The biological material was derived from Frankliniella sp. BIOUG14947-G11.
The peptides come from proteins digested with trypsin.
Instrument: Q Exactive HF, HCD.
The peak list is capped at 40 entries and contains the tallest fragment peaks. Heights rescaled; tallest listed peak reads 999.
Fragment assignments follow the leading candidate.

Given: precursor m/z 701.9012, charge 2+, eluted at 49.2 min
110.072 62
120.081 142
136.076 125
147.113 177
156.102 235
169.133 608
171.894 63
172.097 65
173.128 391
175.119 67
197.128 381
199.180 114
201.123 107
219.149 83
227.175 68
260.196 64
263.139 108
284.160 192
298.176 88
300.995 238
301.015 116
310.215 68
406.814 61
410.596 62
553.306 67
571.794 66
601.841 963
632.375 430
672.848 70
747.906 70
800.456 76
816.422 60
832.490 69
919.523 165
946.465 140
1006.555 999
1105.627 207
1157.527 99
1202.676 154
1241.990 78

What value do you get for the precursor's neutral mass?
Mass (neutral) 1401.788 Da, computed as (m/z − 1.00728) × 2.

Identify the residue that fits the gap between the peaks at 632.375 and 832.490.
Subtraction gives 200.115, which matches the residue mass of lysine (K) with lactylation (200.116).

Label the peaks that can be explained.
147.113: y1 | 260.196: y2 | 632.375: y5 | 832.490: y6 | 919.523: y7 | 1006.555: y8 | 1105.627: y9 | 1202.676: y10 | 601.841: y10^2+ | 201.123: b2 | 298.176: b3 | 173.128: a2 | 169.133: internal PV-28 | 197.128: internal PV | 284.160: internal PVS | 120.081: imm(F)

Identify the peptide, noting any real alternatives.
SLPVSSK[Lactyl]PFQIK
Match confidence: 90%